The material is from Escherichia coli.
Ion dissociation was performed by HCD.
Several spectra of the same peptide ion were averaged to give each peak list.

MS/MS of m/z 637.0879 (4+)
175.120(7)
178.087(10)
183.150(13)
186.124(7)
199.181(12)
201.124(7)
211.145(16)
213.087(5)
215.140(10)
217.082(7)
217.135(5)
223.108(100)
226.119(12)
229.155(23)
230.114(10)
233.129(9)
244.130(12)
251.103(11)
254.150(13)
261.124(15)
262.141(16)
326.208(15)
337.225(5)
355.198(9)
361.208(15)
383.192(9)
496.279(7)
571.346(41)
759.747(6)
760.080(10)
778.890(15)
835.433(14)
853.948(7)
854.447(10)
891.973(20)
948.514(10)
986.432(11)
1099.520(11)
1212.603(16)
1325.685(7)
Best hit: SYQGTLILISHDRDFLDPIVDK
P(correct): 90%
Mods: none
Molecular formula: C115H181N29O36
Calculated mass: 2544.3224 Da
Share of listed intensity explained: 55%
Cleavages seen: 8 of 21
Source protein: Probable ATP-binding protein YheS (yheS, P63389)
Location: 194-215
Organism: Escherichia coli
Order not shown by the fragments: S1-Y2, Q3-L6, S10-D17, P18-I19, D21-K22
Matched peaks:
y2: 262.141
y3: 361.208
y5: 571.346
y13(2+): 778.890
y14(2+): 835.433
y15(2+): 891.973
y16(2+): 948.514
b2: 251.103
y2-H2O: 244.130
a2: 223.108
internal PI-CO: 183.150
internal IS: 201.124
internal PI: 211.145
internal DP: 213.087
internal TL: 215.140